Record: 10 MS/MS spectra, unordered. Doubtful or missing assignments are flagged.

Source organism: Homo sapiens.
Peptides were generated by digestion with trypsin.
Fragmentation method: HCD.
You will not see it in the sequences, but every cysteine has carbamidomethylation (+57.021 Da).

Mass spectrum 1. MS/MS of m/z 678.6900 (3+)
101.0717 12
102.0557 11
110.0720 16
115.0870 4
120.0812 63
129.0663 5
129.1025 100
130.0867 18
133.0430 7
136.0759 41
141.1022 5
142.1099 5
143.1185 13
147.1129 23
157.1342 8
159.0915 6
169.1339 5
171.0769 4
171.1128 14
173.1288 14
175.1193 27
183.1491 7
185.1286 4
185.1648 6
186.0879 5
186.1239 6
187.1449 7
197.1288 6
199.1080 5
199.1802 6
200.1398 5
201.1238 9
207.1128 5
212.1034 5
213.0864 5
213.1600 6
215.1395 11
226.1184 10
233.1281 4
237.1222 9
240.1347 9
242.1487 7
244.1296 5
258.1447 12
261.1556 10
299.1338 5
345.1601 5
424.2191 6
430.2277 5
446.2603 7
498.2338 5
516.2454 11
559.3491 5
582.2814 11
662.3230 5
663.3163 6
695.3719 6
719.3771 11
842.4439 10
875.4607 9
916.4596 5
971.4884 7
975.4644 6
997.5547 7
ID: LGSTAIGIQTSEGVCLAVEK at M+1, probable; or LGSTAIGIQ[+0.9840]TSEGVCLAVEK, outside chance
The 1 Da shift has two readings: isotope or deamidation.
Ion assignments (first sequence):
129.1025  y1-H2O
147.1129  y1
130.0867  y1-NH3
171.1128  b2
143.1185  a2
258.1447  b3
101.0717  Q immonium
102.0557  E immonium
719.3771  y6
875.4607  y8
240.1347  b3-H2O
446.2603  y4
133.0430  C(cam) immonium
559.3491  y5
430.2277  b5

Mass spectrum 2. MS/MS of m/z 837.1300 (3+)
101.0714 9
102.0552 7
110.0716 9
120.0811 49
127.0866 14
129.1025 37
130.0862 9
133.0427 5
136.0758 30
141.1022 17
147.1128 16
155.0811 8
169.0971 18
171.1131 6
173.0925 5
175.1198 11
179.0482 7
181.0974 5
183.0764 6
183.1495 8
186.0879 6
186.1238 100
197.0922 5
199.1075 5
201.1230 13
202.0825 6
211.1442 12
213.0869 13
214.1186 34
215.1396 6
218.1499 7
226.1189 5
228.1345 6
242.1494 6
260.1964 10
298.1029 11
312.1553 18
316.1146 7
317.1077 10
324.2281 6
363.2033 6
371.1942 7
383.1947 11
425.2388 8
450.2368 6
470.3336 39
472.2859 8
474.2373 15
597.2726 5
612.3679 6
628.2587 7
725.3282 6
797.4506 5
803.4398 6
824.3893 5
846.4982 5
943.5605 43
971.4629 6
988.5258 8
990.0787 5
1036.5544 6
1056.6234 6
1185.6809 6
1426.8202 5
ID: NVSNDPDVIKLQEIPTFQPLLK at M+1, probable
Ion assignments:
186.1238  a2
120.0811  F immonium
943.5605  y8
470.3336  y4
129.1025  y1-H2O
214.1186  b2
312.1553  internal-PDV
147.1128  y1
474.2373  internal-PTFQ
213.0869  internal-DP
211.1442  internal-IP
260.1964  y2
317.1077  internal-SND
130.0862  y1-NH3
101.0714  Q immonium
472.2859  y8(2+)
183.1495  internal-IP-CO
425.2388  internal-PDVI
102.0552  E immonium
371.1942  internal-LQE
324.2281  internal-PLL
1185.6809  y10
171.1131  internal-PT-CO
202.0825  internal-SN
242.1494  internal-LQ
199.1075  internal-PT
197.0922  b2-NH3
846.4982  y7
1426.8202  y12
226.1189  internal-QP
990.0787  y17(2+)
181.0974  internal-PT-H2O

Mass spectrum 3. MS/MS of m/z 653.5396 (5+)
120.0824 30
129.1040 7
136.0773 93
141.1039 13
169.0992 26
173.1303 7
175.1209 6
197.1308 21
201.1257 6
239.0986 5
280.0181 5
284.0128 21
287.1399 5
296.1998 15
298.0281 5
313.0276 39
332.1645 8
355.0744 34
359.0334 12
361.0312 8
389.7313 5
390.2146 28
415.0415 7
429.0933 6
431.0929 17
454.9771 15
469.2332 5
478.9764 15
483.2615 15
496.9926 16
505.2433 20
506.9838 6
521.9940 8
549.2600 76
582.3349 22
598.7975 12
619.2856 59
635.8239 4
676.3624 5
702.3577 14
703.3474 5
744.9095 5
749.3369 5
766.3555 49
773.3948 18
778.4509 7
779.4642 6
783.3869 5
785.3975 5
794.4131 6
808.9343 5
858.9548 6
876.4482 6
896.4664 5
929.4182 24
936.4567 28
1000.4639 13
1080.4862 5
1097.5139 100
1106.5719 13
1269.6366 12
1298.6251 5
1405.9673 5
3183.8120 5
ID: MKETAEAYLGQPVKHAVITVPAYFNDSQR, probable
Ion assignments:
1097.5139  y9
136.0773  Y immonium
549.2600  y9(2+)
619.2856  y5
766.3555  y6
120.0824  F immonium
390.2146  y3
169.0992  internal-PA
929.4182  y7
197.1308  internal-PV
505.2433  y4
1000.4639  y8
141.1039  internal-PA-CO
598.7975  y10(2+)
332.1645  internal-PAY
173.1303  internal-TV-CO
175.1209  y1
201.1257  internal-TV
1080.4862  y9-NH3
749.3369  y6-NH3

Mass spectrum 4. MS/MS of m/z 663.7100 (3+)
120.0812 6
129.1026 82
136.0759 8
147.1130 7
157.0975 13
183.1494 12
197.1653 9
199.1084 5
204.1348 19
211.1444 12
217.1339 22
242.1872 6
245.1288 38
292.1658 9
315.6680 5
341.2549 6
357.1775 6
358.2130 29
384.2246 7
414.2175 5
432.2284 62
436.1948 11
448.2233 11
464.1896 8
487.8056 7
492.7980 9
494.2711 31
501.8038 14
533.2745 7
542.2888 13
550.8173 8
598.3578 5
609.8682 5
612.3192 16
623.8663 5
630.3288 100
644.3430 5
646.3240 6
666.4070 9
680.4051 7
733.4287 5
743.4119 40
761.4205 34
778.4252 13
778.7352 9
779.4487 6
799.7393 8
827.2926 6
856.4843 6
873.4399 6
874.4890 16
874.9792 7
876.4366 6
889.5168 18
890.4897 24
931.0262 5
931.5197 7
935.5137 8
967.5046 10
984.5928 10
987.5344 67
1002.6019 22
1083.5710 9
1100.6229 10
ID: KLVEQYKLPFLPTPMGK, probable
Ion assignments:
630.3288  y6
129.1026  y1-H2O
987.5344  y9
432.2284  y4
743.4119  y7
245.1288  internal-PF
761.4205  b6
494.2711  y9(2+)
358.2130  internal-LPF
890.4897  y8
217.1339  internal-PF-CO
1002.6019  b8
204.1348  y2
889.5168  b7
612.3192  y6-H2O
501.8038  b8(2+)
211.1444  internal-LP
183.1494  internal-LP-CO
1100.6229  y10
984.5928  b8-H2O
492.7980  b8-H2O(2+)
292.1658  internal-YK
136.0759  Y immonium
550.8173  y10(2+)
533.2745  y5
931.5197  y16(2+) 13C
147.1130  y1
680.4051  b11(2+)
357.1775  internal-VEQ
341.2549  b3
120.0812  F immonium
779.4487  b13(2+)
242.1872  b2
414.2175  y4-H2O
315.6680  y6(2+)
733.4287  a6
199.1084  internal-PT
931.0262  y16(2+)
598.3578  b5
623.8663  b10(2+)

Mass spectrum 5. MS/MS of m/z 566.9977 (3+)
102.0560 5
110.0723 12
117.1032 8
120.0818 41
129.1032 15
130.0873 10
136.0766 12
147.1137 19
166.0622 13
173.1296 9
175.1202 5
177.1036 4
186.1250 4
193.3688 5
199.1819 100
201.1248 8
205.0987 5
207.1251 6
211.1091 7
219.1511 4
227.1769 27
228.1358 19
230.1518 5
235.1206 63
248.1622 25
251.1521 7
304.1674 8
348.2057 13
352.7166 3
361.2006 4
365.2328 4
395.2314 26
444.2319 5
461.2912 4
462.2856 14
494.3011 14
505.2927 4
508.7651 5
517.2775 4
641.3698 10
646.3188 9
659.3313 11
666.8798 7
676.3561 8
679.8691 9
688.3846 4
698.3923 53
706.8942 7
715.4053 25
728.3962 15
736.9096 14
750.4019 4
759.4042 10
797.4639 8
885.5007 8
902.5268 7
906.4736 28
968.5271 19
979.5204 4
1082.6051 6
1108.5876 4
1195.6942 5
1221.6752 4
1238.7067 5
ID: LLPHIRGN[+0.9840]VGFVFTK, probable; or LLPHIR[+0.9840]GNVGFVFTK, outside chance
Same sequence; the site is what is uncertain.
Ion assignments (first sequence):
199.1819  a2
235.1206  internal-PH
698.3923  y6
120.0818  F immonium
227.1769  b2
395.2314  y3
248.1622  y2
147.1137  y1
129.1032  y1-H2O
728.3962  y13-NH3(2+)
736.9096  y13(2+)
494.3011  y4
348.2057  internal-LPH
110.0723  H immonium
641.3698  y5
130.0873  y1-NH3
679.8691  y12-NH3(2+)
304.1674  internal-VGF
676.3561  internal-PHIRGN[+0.9840]
885.5007  b8-NH3
797.4639  y7
251.1521  internal-HI
902.5268  b8
207.1251  internal-PH-CO
230.1518  y2-H2O
205.0987  internal-GF
1238.7067  y11
688.3846  y12(2+)
1108.5876  y10-NH3
177.1036  internal-GF-CO
1221.6752  y11-NH3
461.2912  b4

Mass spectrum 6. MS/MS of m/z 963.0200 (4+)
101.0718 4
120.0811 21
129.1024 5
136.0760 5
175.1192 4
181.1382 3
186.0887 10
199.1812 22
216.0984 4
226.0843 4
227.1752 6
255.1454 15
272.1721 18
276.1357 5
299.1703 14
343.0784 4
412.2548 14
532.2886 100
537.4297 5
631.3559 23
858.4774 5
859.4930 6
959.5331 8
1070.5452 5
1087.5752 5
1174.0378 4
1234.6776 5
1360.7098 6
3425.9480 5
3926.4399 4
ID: LIGQIVSSITASLRFDGALNVDLTEFQTNLVPYPR at M+1, favoured; or LIGQIVSSITASLRFDGALN[+0.9840]VDLTEFQTNLVPYPR, outside chance
The 1 Da shift has two readings: isotope or deamidation.
Ion assignments (first sequence):
532.2886  y4
631.3559  y5
199.1812  a2
120.0811  F immonium
272.1721  y2
255.1454  y2-NH3
299.1703  internal-IGQ
412.2548  b4
186.0887  internal-GQ
959.5331  y8
227.1752  b2
136.0760  Y immonium
858.4774  y7
276.1357  internal-FQ
216.0984  internal-TN
101.0718  Q immonium
175.1192  y1

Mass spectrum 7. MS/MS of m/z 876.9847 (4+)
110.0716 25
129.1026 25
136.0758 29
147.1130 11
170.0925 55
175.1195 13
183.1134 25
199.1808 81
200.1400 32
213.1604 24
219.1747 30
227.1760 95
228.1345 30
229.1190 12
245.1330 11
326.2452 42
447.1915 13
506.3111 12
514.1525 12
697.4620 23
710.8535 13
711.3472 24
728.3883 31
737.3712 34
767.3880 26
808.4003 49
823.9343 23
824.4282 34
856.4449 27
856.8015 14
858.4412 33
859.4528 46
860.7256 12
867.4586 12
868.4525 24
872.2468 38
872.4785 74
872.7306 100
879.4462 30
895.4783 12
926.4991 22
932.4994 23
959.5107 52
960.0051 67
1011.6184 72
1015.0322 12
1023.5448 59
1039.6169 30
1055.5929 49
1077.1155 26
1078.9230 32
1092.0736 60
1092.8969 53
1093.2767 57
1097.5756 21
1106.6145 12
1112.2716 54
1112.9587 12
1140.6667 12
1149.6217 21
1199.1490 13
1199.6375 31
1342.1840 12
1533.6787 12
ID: [+43.0058]-QVPTLKIDGITIHQSLAIIEYLEEMRPTPR, favoured; or QVPTLK[+43.0058]IDGITIHQSLAIIEYLEEMRPTPR, outside chance
Same sequence; the site is what is uncertain.
Ion assignments (first sequence):
872.7306  precursor-NH3(4+)
872.4785  precursor-H2O(4+)
960.0051  y16(2+) 13C
1092.0736  y18(2+)
1023.5448  y17(2+)
959.5107  y16(2+)
859.4528  y14(2+)
1078.9230  y28(3+)
728.3883  y18(3+)
136.0758  Y immonium
767.3880  y12(2+)
110.0716  H immonium
868.4525  y7-H2O
932.4994  y24(3+)
823.9343  y13(2+)
710.8535  y11(2+)
1199.1490  y20(2+)
175.1195  y1
1015.0322  y17-NH3(2+)

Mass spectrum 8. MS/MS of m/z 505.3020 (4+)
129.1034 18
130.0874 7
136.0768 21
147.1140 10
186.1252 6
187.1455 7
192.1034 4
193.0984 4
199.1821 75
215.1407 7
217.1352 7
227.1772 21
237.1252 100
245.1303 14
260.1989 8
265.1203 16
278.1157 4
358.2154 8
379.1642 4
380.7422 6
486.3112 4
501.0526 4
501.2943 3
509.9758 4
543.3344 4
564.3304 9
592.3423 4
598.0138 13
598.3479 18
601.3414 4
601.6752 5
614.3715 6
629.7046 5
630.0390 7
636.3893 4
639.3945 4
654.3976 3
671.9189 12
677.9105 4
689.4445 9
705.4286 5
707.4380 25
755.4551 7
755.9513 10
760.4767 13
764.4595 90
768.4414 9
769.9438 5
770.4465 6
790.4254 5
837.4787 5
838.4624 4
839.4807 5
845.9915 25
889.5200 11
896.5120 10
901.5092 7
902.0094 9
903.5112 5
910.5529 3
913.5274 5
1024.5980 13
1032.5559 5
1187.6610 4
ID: LLTYNAARLLEAGKPFIK, secure
Ion assignments:
237.1252  internal-TY-CO
764.4595  y14(2+)
199.1821  a2
845.9915  y15(2+)
707.4380  y13(2+)
136.0768  Y immonium
227.1772  b2
129.1034  y1-H2O
598.3479  y16(3+) 13C
265.1203  internal-TY
245.1303  internal-PF
598.0138  y16(3+)
760.4767  y7
671.9189  y12(2+)
889.5200  y8
755.9513  y14-NH3(2+)
896.5120  y16(2+)
147.1140  y1
689.4445  y6
564.3304  y15(3+)
260.1989  y2
358.2154  internal-PFI
187.1455  internal-LT-CO
217.1352  internal-PF-CO
755.4551  y14-H2O(2+)
215.1407  internal-LT
130.0874  y1-NH3
380.7422  y7(2+)
186.1252  internal-GK
903.5112  b8
837.4787  y15-NH3(2+)
501.0526  precursor-NH3(4+)
486.3112  y4-H2O
278.1157  internal-YN
509.9758  y14(3+)
379.1642  internal-TYN

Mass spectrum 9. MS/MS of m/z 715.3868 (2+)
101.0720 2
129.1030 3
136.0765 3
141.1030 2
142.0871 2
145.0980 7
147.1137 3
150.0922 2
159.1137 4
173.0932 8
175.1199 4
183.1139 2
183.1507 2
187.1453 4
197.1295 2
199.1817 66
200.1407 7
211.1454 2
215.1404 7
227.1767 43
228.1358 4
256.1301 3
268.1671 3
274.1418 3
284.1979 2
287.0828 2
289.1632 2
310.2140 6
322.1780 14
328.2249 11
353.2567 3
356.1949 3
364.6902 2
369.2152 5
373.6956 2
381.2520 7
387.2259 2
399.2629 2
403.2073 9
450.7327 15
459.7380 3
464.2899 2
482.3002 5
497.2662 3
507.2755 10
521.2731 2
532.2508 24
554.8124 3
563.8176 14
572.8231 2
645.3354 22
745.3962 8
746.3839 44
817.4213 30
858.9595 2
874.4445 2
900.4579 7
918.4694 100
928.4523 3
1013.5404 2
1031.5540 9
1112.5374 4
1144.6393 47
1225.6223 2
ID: [+42.0106]-DKILTATIENNR, probable
Ion assignments:
918.4694  y8
199.1817  internal-IL-CO
1144.6393  y10
746.3839  y6
227.1767  internal-IL
817.4213  y7
532.2508  y4
645.3354  y5
450.7327  y8-H2O(2+)
563.8176  y10-H2O(2+)
328.2249  internal-ILT
507.2755  y9-H2O(2+)
403.2073  y3
1031.5540  y9
173.0932  internal-TA
145.0980  internal-TA-CO
215.1404  internal-LT
900.4579  y8-H2O
310.2140  internal-ILT-H2O
175.1199  y1
187.1453  internal-LT-CO
274.1418  internal-TAT
256.1301  internal-TAT-H2O
459.7380  y8(2+)
197.1295  internal-LT-H2O
373.6956  y6(2+)
289.1632  y2
387.2259  internal-LTAT
364.6902  y6-H2O(2+)
572.8231  y10(2+)
399.2629  internal-ILTA
1013.5404  y9-H2O

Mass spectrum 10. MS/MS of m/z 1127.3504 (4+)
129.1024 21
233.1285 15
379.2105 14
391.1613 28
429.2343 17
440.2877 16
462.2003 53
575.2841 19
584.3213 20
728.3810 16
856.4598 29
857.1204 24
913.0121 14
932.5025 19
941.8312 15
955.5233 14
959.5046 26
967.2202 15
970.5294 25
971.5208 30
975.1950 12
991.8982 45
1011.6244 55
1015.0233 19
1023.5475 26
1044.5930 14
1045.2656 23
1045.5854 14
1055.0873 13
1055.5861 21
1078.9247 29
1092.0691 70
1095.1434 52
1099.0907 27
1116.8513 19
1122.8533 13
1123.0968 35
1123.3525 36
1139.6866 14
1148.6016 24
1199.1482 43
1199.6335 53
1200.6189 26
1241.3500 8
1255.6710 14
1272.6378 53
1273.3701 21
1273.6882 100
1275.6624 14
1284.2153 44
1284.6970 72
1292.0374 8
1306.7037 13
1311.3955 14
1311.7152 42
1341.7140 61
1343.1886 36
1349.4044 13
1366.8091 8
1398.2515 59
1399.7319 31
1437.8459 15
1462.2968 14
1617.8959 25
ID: DFQALNPMKQVPTLKIDGITIHQSLAIIEYLEEMRPTPR, probable
Ion assignments:
1092.0691  y18(2+)
1341.7140  y23(2+)
1398.2515  y24(2+)
1272.6378  b11
462.2003  b4
991.8982  b27(3+)
1199.1482  y20(2+)
1123.3525  precursor-NH3(4+) 13C
1123.0968  precursor-NH3(4+)
1078.9247  y28(3+)
856.4598  b15(2+)
391.1613  b3
1023.5475  y17(2+)
959.5046  y16(2+)
1617.8959  y28(2+)
970.5294  b17(2+)
1148.6016  y19(2+)
1273.3701  y33(3+)
1055.5861  b19(2+)
584.3213  internal-PMKQV
1015.0233  y17-NH3(2+)
575.2841  b5
932.5025  y24(3+)
440.2877  internal-PTLK
728.3810  y18(3+)
913.0121  b16(2+)
1311.3955  y34(3+)
1255.6710  y21(2+)
379.2105  y6(2+)
1462.2968  y25(2+)
1275.6624  y22-NH3(2+)
1122.8533  precursor-H2O(4+)
975.1950  y25(3+)